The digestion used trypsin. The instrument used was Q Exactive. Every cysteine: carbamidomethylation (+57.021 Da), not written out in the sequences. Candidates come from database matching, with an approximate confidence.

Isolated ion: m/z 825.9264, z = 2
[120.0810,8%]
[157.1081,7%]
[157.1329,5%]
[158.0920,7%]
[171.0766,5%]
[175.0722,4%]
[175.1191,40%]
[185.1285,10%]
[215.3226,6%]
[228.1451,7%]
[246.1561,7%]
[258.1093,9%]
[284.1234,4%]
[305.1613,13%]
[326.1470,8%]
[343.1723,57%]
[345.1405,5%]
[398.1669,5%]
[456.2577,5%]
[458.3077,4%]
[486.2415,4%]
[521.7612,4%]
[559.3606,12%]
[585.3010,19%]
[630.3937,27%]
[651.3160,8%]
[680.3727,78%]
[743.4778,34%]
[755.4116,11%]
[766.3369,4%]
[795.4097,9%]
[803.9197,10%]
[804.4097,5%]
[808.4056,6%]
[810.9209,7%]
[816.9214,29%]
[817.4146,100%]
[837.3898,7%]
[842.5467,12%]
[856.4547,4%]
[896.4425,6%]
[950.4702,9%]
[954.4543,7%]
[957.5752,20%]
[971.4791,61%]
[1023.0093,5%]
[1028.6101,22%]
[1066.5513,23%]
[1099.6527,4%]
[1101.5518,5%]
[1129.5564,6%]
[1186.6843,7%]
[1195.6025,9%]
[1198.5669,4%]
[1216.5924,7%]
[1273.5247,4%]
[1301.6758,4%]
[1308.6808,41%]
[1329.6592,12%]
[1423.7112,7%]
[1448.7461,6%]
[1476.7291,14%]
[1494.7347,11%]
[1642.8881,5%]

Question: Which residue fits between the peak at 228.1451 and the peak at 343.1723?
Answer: The interval measures 115.0272 and matches aspartate (D), residue mass 115.0269.

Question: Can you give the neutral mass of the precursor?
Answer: Mass (neutral) 1649.838 Da, computed as (m/z − 1.00728) × 2.

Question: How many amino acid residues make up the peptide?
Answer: 15 amino acid residues.

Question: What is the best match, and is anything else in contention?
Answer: RADIEGLTDASSLFR, probability 0.99

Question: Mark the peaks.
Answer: 175.1191 (y1 +R), 680.3727 (y6), 795.4097 (y7 +D), 896.4425 (y8 +T), 1066.5513 (y10 +GL), 1195.6025 (y11 +E), 1308.6808 (y12 +I), 1423.7112 (y13 +D), 1494.7347 (y14 +A), 228.1451 (b2 +RA), 343.1723 (b3 +D), 456.2577 (b4 +I), 585.3010 (b5 +E), 755.4116 (b7 +GL), 856.4547 (b8 +T), 971.4791 (b9 +D), 486.2415 (b9 2+), 521.7612 (b10 2+ +A), 1129.5564 (b11 +S), 1216.5924 (b12 +S), 1329.6592 (b13 +L), 1476.7291 (b14 +F), 157.1081 (y1-H2O), 158.0920 (y1-NH3), 305.1613 (y2-NH3), 326.1470 (b3-NH3), 954.4543 (b9-NH3), 1198.5669 (b12-H2O), 1101.5518 (a11), 1301.6758 (a13), 1448.7461 (a14), 816.9214 (p-H2O 2+), 817.4146 (p-NH3 2+), 175.0722 (internal-SS), 120.0810 (immonium F)

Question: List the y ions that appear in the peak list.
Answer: y1, y6, y7, y8, y10, y11, y12, y13 and y14.

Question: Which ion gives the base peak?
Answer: You are looking at p-NH3 2+ at m/z 817.4146, which corresponds to the whole peptide after loss of ammonia.